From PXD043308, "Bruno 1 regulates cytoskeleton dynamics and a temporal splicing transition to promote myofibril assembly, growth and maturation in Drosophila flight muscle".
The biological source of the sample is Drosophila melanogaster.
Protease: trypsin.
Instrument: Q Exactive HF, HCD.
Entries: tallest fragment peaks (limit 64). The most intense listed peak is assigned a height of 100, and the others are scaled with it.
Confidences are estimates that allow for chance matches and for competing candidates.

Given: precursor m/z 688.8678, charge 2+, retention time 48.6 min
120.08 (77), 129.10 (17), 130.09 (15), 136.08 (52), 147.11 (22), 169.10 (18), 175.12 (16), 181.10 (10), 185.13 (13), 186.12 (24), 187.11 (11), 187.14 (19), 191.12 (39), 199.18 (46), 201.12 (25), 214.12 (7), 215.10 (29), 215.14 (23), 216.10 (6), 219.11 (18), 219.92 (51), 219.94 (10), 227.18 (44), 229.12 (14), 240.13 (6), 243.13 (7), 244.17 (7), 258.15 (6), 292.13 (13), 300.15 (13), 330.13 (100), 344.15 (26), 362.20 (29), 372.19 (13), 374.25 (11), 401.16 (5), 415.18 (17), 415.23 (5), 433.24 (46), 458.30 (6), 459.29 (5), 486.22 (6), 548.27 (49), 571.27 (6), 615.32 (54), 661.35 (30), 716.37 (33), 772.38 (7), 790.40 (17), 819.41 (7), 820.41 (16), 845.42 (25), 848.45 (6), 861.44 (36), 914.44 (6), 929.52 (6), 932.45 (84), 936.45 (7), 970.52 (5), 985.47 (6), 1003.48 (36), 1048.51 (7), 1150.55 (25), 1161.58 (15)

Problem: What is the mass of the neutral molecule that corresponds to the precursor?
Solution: 1375.721 Da; that is (m/z − 1.00728) times 2.

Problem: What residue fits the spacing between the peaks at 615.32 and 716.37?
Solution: Spacing 101.05 -> threonine (T), residue mass 101.05.

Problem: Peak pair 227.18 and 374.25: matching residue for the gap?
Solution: The gap is 147.07, which matches phenylalanine (F), residue mass 147.07.

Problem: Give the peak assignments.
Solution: y8 (932.45) | immonium F (120.08) | y5 (615.32) | a2 (199.18) | b2 (227.18) | y9 (1003.48) | y6 (716.37) | b6 (661.35) | y10 (1150.55) | y7 (845.42) | int SETP (415.18) | y1 (175.12) | b3 (374.25) | y8-H2O (914.44) | y9-H2O (985.47)

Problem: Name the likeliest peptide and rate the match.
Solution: LLFASETPSQQR, probability 90%